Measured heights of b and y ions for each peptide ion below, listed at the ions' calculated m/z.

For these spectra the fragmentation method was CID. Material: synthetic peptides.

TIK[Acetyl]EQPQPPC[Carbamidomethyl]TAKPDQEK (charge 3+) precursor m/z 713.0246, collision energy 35
385.245	10	b3
404.214	2	y3
458.740	1	y8^2
514.287	7	b4
531.285	2	b9^2
538.756	1	y9^2
587.282	2	y10^2
611.300	1	b10^2
616.294	3	y5
635.808	55	y11^2
642.346	100	b5
697.343	1	b12^2
699.838	2	y12^2
739.398	2	b6
748.364	98	y13^2
812.393	11	y14^2
867.457	21	b7
876.915	39	y15^2
961.967	61	y16^2
995.981	1	b17^2
1270.610	3	y11

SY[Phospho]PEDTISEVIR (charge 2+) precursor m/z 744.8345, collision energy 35
288.203	3	y2
331.069	38	b2
387.271	6	y3
428.122	1	b3
516.314	6	y4
531.277	1	y9^2
557.164	5	b4
579.804	62	y10^2
603.346	23	y5
672.191	7	b5
701.319	6	y11^2
716.430	27	y6
773.239	3	b6
817.478	13	y7
886.323	7	b7
932.505	13	y8
973.355	2	b8
1061.547	3	y9
1102.398	3	b9
1158.600	100	y10
1201.466	3	b10
1314.550	4	b11

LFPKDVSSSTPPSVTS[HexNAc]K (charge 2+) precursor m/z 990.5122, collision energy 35
437.224	2	y2
538.272	3	y3
597.298	1	y10^2
601.334	11	b5
628.830	1	b12^2
637.340	1	y4
640.814	1	y11^2
700.403	19	b6
724.372	1	y5
747.862	2	y13^2
772.404	1	b15^2
787.435	19	b7
811.910	1	y14^2
821.425	5	y6
860.436	100	y15^2
874.467	8	b8
917.459	2	b16^2
918.478	64	y7
933.970	6	y16^2
961.499	18	b9
1019.526	9	y8
1062.547	59	b10
1106.558	6	y9
1159.599	1	b11
1193.590	8	y10
1256.652	2	b12
1280.622	11	y11
1343.684	4	b13
1379.690	6	y12
1442.753	15	b14
1494.717	9	y13
1543.800	4	b15
1622.812	1	y14
1719.865	2	y15

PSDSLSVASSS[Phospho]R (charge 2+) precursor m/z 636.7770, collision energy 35
300.119	3	b3
387.151	2	b4
487.221	2	y9^2
500.235	4	b5
516.181	3	y4
544.735	3	y10^2
587.219	100	y5
588.251	55	y11^2
686.287	4	y6
757.373	2	b8
773.319	6	y7
844.405	1	b9
886.403	1	y8
973.435	2	y9

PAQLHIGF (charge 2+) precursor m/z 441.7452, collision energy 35
166.086	23	y1
169.097	24	b2
223.108	32	y2
274.153	37	b5^2
297.156	29	b3
330.695	50	b6^2
336.192	34	y3
357.700	2	y6^2
359.206	55	b7^2
393.219	3	y7^2
410.240	15	b4
473.251	28	y4
547.299	100	b5
586.335	27	y5
660.383	36	b6
714.393	58	y6
717.404	11	b7
785.430	31	y7

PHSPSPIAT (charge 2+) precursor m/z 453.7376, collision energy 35
191.103	10	y2
235.119	5	b2
302.148	3	b6^2
322.151	2	b3
358.690	9	b7^2
394.208	100	b8^2
401.239	7	y4
488.271	2	y5
506.236	6	b5
585.324	2	y6
672.356	1	y7
716.373	20	b7
787.410	16	b8

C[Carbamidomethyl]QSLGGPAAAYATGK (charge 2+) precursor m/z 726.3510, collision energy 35
289.096	18	b2
305.182	5	y3
341.182	4	y7^2
376.129	22	b3
453.738	5	y10^2
489.213	9	b4
538.790	2	y12^2
539.282	13	y5
546.234	11	b5
582.306	1	y13^2
603.255	6	b6
610.320	21	y6
646.336	2	y14^2
681.357	9	y7
700.308	3	b7
771.345	2	b8
842.383	7	b9
849.446	34	y9
906.468	39	y10
913.420	6	b10
963.489	100	y11
1076.483	29	b11
1147.520	5	b12
1163.605	51	y13
1248.568	5	b13
1305.589	2	b14

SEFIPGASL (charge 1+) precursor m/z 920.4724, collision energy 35
364.150	2	b3
444.245	100	y5
477.234	1	b4
557.329	5	y6
702.346	26	b7
704.398	2	y7
789.378	15	b8

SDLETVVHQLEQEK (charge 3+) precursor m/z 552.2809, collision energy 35
203.066	10	b2
316.150	8	b3
441.222	1	b8^2
445.193	7	b4
456.233	12	y7^2
505.767	26	y8^2
533.257	4	y4
561.793	1	b10^2
605.825	49	y10^2
645.309	3	b6
646.341	3	y5
670.346	50	y11^2
726.888	100	y12^2
744.377	1	b7
774.399	3	y6
784.402	8	y13^2
911.458	1	y7

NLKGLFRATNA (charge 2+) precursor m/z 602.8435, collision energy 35
228.134	6	b2
356.229	2	b3
413.251	5	b4
415.256	1	b7^2
450.774	1	b8^2
489.280	63	y9^2
501.298	8	b9^2
526.335	8	b5
532.284	9	y5
545.822	16	y10^2
558.320	24	b10^2
673.403	3	b6
679.352	24	y6
792.436	13	y7
829.504	7	b7
849.458	100	y8
900.541	3	b8
977.553	23	y9
1001.589	2	b9

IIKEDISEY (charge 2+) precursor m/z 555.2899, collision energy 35
182.081	24	y1
227.175	21	b2
242.660	3	b4^2
311.124	8	y2
355.270	3	b3
398.156	26	y3
400.232	4	b7^2
442.206	4	y7^2
464.753	36	b8^2
484.313	5	b4
498.748	3	y8^2
511.240	8	y4
599.340	7	b5
626.267	2	y5
712.424	57	b6
755.309	10	y6
799.456	29	b7
883.404	100	y7
928.499	68	b8
996.488	6	y8

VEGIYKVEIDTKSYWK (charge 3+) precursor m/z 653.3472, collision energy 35
229.118	5	b2
286.140	3	b3
333.192	2	y2
399.224	2	b4
406.719	15	y6^2
464.232	2	y7^2
496.255	1	y3
520.774	7	y8^2
562.287	1	b5
583.287	11	y4
585.295	3	y9^2
624.330	2	b11^2
634.830	4	y10^2
690.382	3	b6
698.877	6	y11^2
711.382	3	y5
731.893	1	b13^2
780.409	33	y12^2
789.451	2	b7
812.430	5	y6
813.425	3	b14^2
836.951	4	y13^2
865.462	100	y14^2
906.464	3	b15^2
918.493	10	b8
927.457	5	y7
929.983	25	y15^2
1031.577	2	b9
1040.541	2	y8
1146.604	7	b10
1169.584	2	y9
1268.652	2	y10

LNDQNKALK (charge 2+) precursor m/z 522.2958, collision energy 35
228.134	16	b2
230.168	3	y4^2
260.197	13	y2
331.234	19	y3
343.161	21	b3
351.219	6	y6^2
408.732	36	y7^2
449.243	6	b8^2
459.329	9	y4
465.754	100	y8^2
471.220	15	b4
573.372	15	y5
585.263	6	b5
701.430	27	y6
713.358	6	b6
784.395	18	b7
816.457	58	y7
897.479	60	b8
930.500	6	y8